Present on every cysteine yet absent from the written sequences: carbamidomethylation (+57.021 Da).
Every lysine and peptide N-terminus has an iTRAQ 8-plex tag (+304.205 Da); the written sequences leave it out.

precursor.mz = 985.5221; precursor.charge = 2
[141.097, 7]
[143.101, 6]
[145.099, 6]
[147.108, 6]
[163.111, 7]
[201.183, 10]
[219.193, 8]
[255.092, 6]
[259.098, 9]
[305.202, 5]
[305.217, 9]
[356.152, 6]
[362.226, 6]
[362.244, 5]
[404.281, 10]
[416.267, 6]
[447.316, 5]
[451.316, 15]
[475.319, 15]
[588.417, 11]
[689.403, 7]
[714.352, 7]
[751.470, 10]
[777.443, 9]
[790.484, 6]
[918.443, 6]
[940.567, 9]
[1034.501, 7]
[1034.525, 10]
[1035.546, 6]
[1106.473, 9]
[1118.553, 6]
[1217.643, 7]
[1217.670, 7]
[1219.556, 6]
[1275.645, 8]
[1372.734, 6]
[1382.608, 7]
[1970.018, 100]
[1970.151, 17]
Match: GLLYLGMGVSGGEEGAR
ID confidence: 0.90
PTMs: only the fixed ones; Chemical formula: C78[13C]7H140N23[15N]O27S; Calculated mass: 1969.0246 Da; Mass error: +2.6 ppm
Matched peaks:
447.316	a2
475.319	b2
751.470	b4
918.443	y10
1106.473	y12
1219.556	y13

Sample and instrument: This sample is of Arachis hypogaea origin. Experimental condition: run type: fraction series; material: shell; extract: high-pH reversed-phase peptide fraction; itraq channels: mixed treatment conditions. Digestion: trypsin. Mass spectrometer: TripleTOF 5600.